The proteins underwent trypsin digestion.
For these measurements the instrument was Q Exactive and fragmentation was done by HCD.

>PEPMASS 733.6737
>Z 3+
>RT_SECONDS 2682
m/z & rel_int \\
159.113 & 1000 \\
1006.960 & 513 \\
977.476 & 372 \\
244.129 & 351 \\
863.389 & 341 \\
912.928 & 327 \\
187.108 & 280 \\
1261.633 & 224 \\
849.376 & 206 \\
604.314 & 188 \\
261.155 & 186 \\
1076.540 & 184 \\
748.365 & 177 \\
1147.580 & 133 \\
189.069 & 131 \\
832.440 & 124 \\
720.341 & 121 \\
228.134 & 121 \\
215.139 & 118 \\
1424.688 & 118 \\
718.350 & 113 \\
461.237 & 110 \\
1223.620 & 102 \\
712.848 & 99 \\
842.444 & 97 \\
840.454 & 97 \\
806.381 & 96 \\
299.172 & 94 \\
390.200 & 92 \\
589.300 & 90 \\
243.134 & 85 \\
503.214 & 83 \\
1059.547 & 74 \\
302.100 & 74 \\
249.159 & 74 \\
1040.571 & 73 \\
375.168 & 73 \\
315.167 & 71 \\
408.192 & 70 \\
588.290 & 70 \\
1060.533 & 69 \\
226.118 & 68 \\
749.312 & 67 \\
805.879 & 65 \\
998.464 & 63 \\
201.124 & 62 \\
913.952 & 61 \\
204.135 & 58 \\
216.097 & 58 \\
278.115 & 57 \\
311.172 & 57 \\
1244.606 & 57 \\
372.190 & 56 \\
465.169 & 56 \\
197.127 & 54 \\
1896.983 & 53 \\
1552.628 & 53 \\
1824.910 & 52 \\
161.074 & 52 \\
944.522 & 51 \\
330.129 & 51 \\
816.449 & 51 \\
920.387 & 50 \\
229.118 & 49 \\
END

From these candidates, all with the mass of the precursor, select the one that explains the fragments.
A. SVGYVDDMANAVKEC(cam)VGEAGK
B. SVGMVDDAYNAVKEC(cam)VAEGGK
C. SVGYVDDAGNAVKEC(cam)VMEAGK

SVGMVDDAYNAVKEC(cam)VAEGGK, choice B. A count of matched b and y ions gives 11 for A, 20 for B and 4 for C.

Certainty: very strong
Assigned peaks: 204.135 -> y2, 261.155 -> y3, 390.200 -> y4, 461.237 -> y5, 720.341 -> y7, 849.376 -> y8, 977.476 -> y9, 1076.540 -> y10, 1147.580 -> y11, 1261.633 -> y12, 1424.688 -> y13, 712.848 -> y13²⁺, 748.365 -> y14²⁺, 805.879 -> y15²⁺, 863.389 -> y16²⁺, 912.928 -> y17²⁺, 1006.960 -> y19²⁺, 187.108 -> b2, 244.129 -> b3, 375.168 -> b4, 372.190 -> y4-H2O, 1244.606 -> y12-NH3, 226.118 -> b3-H2O, 920.387 -> b9-H2O, 159.113 -> a2, 161.074 -> internal-GM-CO, 189.069 -> internal-GM, 278.115 -> internal-YN, 302.100 -> internal-DDA, 330.129 -> internal-VDD, 806.381 -> y15²⁺ M+1